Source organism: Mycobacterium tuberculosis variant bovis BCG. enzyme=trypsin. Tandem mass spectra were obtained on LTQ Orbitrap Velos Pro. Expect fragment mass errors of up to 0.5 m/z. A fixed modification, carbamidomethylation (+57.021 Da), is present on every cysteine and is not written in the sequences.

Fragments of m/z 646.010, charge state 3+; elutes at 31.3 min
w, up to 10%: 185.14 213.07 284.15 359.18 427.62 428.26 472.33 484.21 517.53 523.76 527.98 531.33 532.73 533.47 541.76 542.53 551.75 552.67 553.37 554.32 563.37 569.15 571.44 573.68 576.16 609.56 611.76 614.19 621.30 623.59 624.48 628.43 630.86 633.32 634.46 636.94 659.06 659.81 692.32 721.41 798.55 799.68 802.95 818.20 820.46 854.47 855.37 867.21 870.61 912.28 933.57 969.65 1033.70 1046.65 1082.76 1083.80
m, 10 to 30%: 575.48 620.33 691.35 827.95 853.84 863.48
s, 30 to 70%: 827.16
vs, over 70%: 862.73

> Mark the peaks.
620.33 [y6], 691.35 [y7], 854.47 [y8], 827.16 [y15^2], 551.75 [y15^3], 862.73 [y16^2], 575.48 [y16^3], 213.07 [b2], 284.15 [b3], 1082.76 [b10], 623.59 [b11^2], 853.84 [y16-18^2 or y16-17^2], 621.30 [y6 isotope], 692.32 [y7 isotope], 855.37 [y8 isotope], 1083.80 [b10 isotope]

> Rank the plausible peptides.
LVAPLKYPSLYAGDEDGK - 99%

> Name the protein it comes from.
Conserved membrane protein of uncharacterized function (ERS007681_03043, A0A654TBS8), residues 214 to 231; number of other genes with the same peptide: 3.

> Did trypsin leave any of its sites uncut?
Yes; the enzyme missed 1, after K6.

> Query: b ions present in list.
b2, b3, b10 and b11.